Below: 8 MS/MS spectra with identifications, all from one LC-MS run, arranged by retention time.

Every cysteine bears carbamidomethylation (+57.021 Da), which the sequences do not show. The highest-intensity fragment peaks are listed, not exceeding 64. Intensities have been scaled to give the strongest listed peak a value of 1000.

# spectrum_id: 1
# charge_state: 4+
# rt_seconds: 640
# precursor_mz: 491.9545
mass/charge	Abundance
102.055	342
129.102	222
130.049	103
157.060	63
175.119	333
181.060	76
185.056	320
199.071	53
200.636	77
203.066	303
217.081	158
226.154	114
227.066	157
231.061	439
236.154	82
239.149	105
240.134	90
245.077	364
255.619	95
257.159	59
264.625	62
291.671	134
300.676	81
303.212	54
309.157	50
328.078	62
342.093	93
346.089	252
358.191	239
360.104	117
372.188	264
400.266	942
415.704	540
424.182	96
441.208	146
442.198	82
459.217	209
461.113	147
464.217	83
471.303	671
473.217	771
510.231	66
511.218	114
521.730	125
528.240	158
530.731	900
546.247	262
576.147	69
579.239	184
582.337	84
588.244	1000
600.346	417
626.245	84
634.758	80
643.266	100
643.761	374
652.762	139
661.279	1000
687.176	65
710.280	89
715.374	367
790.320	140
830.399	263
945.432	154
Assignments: 175.119 y(1), 303.212 y(2), 400.266 y(3), 200.636 y(3)²⁺, 471.303 y(4), 236.154 y(4)²⁺, 600.346 y(5), 300.676 y(5)²⁺, 715.374 y(6), 358.191 y(6)²⁺, 830.399 y(7), 415.704 y(7)²⁺, 945.432 y(8), 473.217 y(8)²⁺, 530.731 y(9)²⁺, 588.244 y(10)²⁺, 652.762 y(11)²⁺, 710.280 y(12)²⁺, 257.159 b(2), 372.188 b(3), 459.217 b(4), 546.247 b(5), 661.279 b(6), 790.320 b(7), 582.337 y(5)-H2O, 291.671 y(5)-H2O²⁺, 464.217 y(8)-H2O²⁺, 521.730 y(9)-H2O²⁺, 579.239 y(10)-H2O²⁺, 643.761 y(11)-H2O²⁺, 239.149 b(2)-H2O, 240.134 b(2)-NH3, 441.208 b(4)-H2O, 442.198 b(4)-NH3, 528.240 b(5)-H2O, 264.625 b(5)-H2O²⁺, 643.266 b(6)-H2O, 185.056 internal-DS-H2O, 203.066 internal-DS, 217.081 internal-DE-CO, 226.154 internal-PK, 227.066 internal-DE-H2O, 231.061 internal-DD, 245.077 internal-DE, 342.093 internal-DED-H2O, 346.089 internal-DDD, 360.104 internal-DED, 461.113 internal-DDDD, 102.055 Imm-E
Putative peptide: KQDSSDEDDDDDEAPKR
How sure: confident
PTMs: none
Calculated monoisotopic mass: 1963.7879 Da
Precursor error: +0.5 ppm
Intensity explained: 91%
Order not fixed by the main ion series: K1-Q2

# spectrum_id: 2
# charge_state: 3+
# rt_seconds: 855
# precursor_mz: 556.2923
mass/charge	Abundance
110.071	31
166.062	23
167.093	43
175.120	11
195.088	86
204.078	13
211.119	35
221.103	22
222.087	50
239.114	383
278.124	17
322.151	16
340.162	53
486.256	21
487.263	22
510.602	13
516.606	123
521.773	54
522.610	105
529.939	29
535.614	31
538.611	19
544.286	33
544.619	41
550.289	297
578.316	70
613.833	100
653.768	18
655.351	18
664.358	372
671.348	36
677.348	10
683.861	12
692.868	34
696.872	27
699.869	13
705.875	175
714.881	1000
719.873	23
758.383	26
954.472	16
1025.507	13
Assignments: 175.120 y(1), 487.263 y(5), 671.348 y(7), 758.383 y(8), 486.256 y(10)²⁺, 521.773 y(11)²⁺, 578.316 y(12)²⁺, 613.833 y(13)²⁺, 664.358 y(14)²⁺, 714.881 y(15)²⁺, 522.610 y(16)³⁺, 239.114 b(2), 340.162 b(3), 954.472 y(10)-NH3, 1025.507 y(11)-NH3, 655.351 y(14)-H2O²⁺, 705.875 y(15)-H2O²⁺, 221.103 b(2)-H2O, 322.151 b(3)-H2O, 211.119 a(2), 550.289 prec-H2O³⁺, 110.071 Imm-H
Putative peptide: THTTALAGRSPSPASGR
How sure: confident
PTMs: none
Calculated monoisotopic mass: 1665.8547 Da
Precursor error: +0.2 ppm
Intensity explained: 81%
Order not fixed by the main ion series: G8-R9, P11-S12, P13-G16

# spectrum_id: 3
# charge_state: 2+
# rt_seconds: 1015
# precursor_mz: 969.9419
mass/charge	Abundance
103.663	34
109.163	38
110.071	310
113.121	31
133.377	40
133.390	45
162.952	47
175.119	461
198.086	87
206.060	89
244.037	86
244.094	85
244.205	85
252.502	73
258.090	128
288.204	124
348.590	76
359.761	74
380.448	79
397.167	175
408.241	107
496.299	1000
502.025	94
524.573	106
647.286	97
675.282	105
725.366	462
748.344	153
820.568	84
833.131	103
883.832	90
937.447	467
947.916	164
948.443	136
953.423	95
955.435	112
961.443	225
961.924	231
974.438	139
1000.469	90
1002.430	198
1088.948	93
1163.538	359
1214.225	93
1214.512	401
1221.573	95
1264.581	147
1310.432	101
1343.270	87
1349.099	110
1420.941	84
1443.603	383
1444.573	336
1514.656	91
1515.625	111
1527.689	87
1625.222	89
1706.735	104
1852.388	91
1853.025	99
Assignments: 175.119 y(1), 288.204 y(2), 496.299 y(4), 725.366 y(6), 937.447 y(8), 1163.538 y(10), 1264.581 y(11), 675.282 b(6), 1002.430 b(9), 1214.512 b(11), 1443.603 b(13), 408.241 y(3)-NH3, 244.094 b(3)-H2O, 974.438 a(9), 961.443 prec-NH3²⁺, 258.090 internal-PC, 110.071 Imm-H
Putative peptide: SSSPCRTPEPDNDAHLR
How sure: probable
PTMs: only the fixed ones
Calculated monoisotopic mass: 1937.8650 Da
Precursor error: +2.2 ppm
Intensity explained: 54%
Order not fixed by the main ion series: S1-R6, P8-E9, P10-D11, N12-D13, A14-H15

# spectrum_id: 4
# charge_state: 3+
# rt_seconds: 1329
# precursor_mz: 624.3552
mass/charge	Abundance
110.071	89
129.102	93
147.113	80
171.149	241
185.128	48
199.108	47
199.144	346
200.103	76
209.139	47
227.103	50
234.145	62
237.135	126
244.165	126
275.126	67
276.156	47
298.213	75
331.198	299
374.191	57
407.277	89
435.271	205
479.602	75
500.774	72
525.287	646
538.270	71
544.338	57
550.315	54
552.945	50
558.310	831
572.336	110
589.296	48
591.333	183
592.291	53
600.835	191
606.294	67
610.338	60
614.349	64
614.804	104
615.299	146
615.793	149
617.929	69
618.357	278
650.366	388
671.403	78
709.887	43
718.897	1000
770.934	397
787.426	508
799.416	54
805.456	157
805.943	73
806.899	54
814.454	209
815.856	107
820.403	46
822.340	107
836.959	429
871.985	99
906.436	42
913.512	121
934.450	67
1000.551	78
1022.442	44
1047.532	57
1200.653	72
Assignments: 147.113 y(1), 244.165 y(2), 331.198 y(3), 913.512 y(8), 1000.551 y(9), 500.774 y(9)²⁺, 550.315 y(10)²⁺, 1200.653 y(11), 600.835 y(11)²⁺, 650.366 y(12)²⁺, 718.897 y(13)²⁺, 787.426 y(14)²⁺, 525.287 y(14)³⁺, 836.959 y(15)²⁺, 558.310 y(15)³⁺, 591.333 y(16)³⁺, 199.144 b(2), 298.213 b(3), 435.271 b(4), 572.336 b(5), 671.403 b(6), 770.934 b(14)²⁺, 814.454 b(15)²⁺, 129.102 y(1)-H2O, 709.887 y(13)-H2O²⁺, 805.943 b(15)-NH3²⁺, 171.149 a(2), 407.277 a(4), 544.338 a(5), 618.357 prec-H2O³⁺, 209.139 internal-VH-CO, 237.135 internal-VH, 275.126 internal-HH, 374.191 internal-VHH, 110.071 Imm-H
Putative peptide: VVVHHVTVSPLRTDSPK
How sure: confident
PTMs: none
Calculated monoisotopic mass: 1870.0425 Da
Precursor error: +0.7 ppm
Intensity explained: 79%
Order not fixed by the main ion series: P10-D14

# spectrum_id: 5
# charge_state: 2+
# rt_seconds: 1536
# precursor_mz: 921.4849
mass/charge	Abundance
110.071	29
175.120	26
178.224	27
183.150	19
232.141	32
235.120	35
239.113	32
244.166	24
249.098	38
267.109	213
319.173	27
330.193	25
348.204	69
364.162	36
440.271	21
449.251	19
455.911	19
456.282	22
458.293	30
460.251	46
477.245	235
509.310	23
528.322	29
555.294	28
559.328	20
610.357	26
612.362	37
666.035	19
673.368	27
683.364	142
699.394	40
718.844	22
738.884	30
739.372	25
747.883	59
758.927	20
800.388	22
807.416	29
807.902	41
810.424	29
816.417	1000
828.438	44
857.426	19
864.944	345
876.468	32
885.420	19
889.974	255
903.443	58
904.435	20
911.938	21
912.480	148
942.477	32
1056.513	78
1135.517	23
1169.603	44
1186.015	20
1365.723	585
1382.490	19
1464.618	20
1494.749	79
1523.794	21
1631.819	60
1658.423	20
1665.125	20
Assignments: 175.120 y(1), 319.173 y(3), 555.294 y(5), 942.477 y(9), 1056.513 y(10), 1169.603 y(11), 1365.723 y(13), 683.364 y(13)²⁺, 1494.749 y(14), 747.883 y(14)²⁺, 1631.819 y(15), 816.417 y(15)²⁺, 864.944 y(16)²⁺, 348.204 b(3), 477.245 b(4), 673.368 b(6), 1523.794 b(14), 738.884 y(14)-H2O²⁺, 739.372 y(14)-NH3²⁺, 807.416 y(15)-H2O²⁺, 807.902 y(15)-NH3²⁺, 330.193 b(3)-H2O, 183.150 a(2), 449.251 a(4), 912.480 prec-H2O²⁺, 235.120 internal-PH, 239.113 internal-HE-CO, 249.098 internal-HE-H2O, 267.109 internal-HE, 364.162 internal-PHE, 110.071 Imm-H
Putative peptide: IPHEPVINSSNVHVGSR
How sure: confident
PTMs: none
Calculated monoisotopic mass: 1840.9544 Da
Precursor error: +0.5 ppm
Intensity explained: 77%
Order not fixed by the main ion series: P5-V6, S9-V12, H13-V14, G15-S16

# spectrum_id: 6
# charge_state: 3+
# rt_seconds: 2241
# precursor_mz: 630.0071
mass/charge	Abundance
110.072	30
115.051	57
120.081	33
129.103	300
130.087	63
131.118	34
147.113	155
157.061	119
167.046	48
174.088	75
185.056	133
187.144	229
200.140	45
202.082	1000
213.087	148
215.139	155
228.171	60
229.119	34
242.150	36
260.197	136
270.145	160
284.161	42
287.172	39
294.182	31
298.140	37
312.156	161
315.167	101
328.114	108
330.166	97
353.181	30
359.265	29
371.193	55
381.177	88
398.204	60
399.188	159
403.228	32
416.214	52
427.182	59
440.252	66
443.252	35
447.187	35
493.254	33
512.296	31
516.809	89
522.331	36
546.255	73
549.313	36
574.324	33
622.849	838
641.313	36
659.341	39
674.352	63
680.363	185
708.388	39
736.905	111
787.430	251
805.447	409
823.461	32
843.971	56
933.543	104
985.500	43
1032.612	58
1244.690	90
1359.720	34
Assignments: 147.113 y(1), 260.197 y(2), 359.265 y(3), 522.331 y(4), 708.388 y(6), 805.447 y(7), 403.228 y(7)²⁺, 933.543 y(8), 1032.612 y(9), 516.809 y(9)²⁺, 574.324 y(10)²⁺, 1244.690 y(11), 622.849 y(11)²⁺, 1359.720 y(12), 680.363 y(12)²⁺, 736.905 y(13)²⁺, 787.430 y(14)²⁺, 843.971 y(15)²⁺, 202.082 b(2), 315.167 b(3), 416.214 b(4), 129.103 y(1)-H2O, 130.087 y(1)-NH3, 185.056 b(2)-NH3, 298.140 b(3)-NH3, 398.204 b(4)-H2O, 399.188 b(4)-NH3, 174.088 a(2), 287.172 a(3), 187.144 internal-IT-CO, 213.087 internal-DP, 215.139 internal-IT, 228.171 internal-VK, 229.119 internal-ID, 312.156 internal-PDV, 328.114 internal-DPD, 330.166 internal-TID, 427.182 internal-DPDV, 440.252 internal-PDVK, 443.252 internal-ITID, 447.187 internal-PGEY, 546.255 internal-PGEYV, 659.341 internal-PGEYVI
Putative peptide: SNITIDPDVKPGEYVIK
How sure: confident
PTMs: none
Calculated monoisotopic mass: 1886.9989 Da
Precursor error: +0.3 ppm
Intensity explained: 85%
Order not fixed by the main ion series: S1-N2, G12-E13

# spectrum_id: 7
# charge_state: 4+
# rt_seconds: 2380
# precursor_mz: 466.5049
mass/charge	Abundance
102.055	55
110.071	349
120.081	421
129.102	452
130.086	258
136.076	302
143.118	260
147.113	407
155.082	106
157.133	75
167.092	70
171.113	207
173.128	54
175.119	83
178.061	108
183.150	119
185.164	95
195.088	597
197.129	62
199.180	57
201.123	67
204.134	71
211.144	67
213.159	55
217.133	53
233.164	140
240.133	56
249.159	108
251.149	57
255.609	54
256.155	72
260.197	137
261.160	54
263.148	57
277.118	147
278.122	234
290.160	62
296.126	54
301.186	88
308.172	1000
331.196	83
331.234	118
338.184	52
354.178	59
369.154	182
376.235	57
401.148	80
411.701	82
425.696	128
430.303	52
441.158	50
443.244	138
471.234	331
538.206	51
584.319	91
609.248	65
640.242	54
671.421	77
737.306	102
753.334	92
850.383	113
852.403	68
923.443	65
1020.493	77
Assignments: 147.113 y(1), 260.197 y(2), 331.234 y(3), 430.303 y(4), 195.088 b(2), 308.172 b(3), 471.234 b(4), 584.319 b(5), 129.102 y(1)-H2O, 130.086 y(1)-NH3, 290.160 b(3)-H2O, 167.092 a(2), 443.244 a(4), 143.118 internal-VA-CO, 155.082 internal-PG, 171.113 internal-VA, 183.150 internal-LP-CO, 185.164 internal-LV-CO, 211.144 internal-LP, 213.159 internal-LV, 251.149 internal-HL, 401.148 internal-PGMD, 441.158 internal-GMDH, 538.206 internal-PGMDH, 609.248 internal-PGMDHA, 110.071 Imm-H, 136.076 Imm-Y
Putative peptide: GHLYLPGMDHAQLVAIK
How sure: confident
PTMs: none
Calculated monoisotopic mass: 1861.9873 Da
Precursor error: +1.7 ppm
Intensity explained: 62%
Order not fixed by the main ion series: G1-H2, P6-L13

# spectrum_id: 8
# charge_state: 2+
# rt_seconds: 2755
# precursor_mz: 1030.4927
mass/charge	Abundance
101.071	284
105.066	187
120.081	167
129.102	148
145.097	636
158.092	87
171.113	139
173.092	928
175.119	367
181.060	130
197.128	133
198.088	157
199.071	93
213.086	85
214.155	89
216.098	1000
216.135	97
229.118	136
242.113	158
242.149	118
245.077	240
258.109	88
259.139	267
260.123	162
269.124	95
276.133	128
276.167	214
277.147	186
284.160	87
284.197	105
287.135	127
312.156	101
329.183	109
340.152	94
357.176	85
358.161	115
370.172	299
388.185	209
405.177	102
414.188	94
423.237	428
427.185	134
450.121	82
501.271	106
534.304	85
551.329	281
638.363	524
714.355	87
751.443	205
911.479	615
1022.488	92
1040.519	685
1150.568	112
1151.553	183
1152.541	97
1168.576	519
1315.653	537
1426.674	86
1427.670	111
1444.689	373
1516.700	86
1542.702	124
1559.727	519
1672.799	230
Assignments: 175.119 y(1), 276.167 y(2), 423.237 y(3), 551.329 y(4), 638.363 y(5), 751.443 y(6), 911.479 y(7), 1040.519 y(8), 1168.576 y(9), 1315.653 y(10), 1444.689 y(11), 1559.727 y(12), 1672.799 y(13), 173.092 b(2), 260.123 b(3), 388.185 b(4), 501.271 b(5), 158.092 y(1)-NH3, 259.139 y(2)-NH3, 534.304 y(4)-NH3, 1150.568 y(9)-H2O, 1151.553 y(9)-NH3, 1426.674 y(11)-H2O, 1427.670 y(11)-NH3, 1542.702 y(12)-NH3, 242.113 b(3)-H2O, 370.172 b(4)-H2O, 145.097 a(2), 198.088 internal-SQ-H2O, 214.155 internal-QL-CO, 216.098 internal-SQ, 216.135 internal-SK, 229.118 internal-LD, 242.149 internal-QL, 245.077 internal-DE, 258.109 internal-QE, 269.124 internal-ASQ-H2O, 276.133 internal-FQ, 287.135 internal-ASQ, 329.183 internal-SQL, 340.152 internal-LDE-H2O, 357.176 internal-QLD, 358.161 internal-LDE, 405.177 internal-EFQ, 101.071 Imm-Q, 120.081 Imm-F
Putative peptide: TASQLDEFQECLSKFTR
How sure: confident
PTMs: only the fixed ones
Calculated monoisotopic mass: 2058.9681 Da
Precursor error: +1.4 ppm
Intensity explained: 86%
Order not fixed by the main ion series: T1-A2

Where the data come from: Sample conditions: run type: standard. Frag. method: HCD. Sample: chemically synthesised peptides.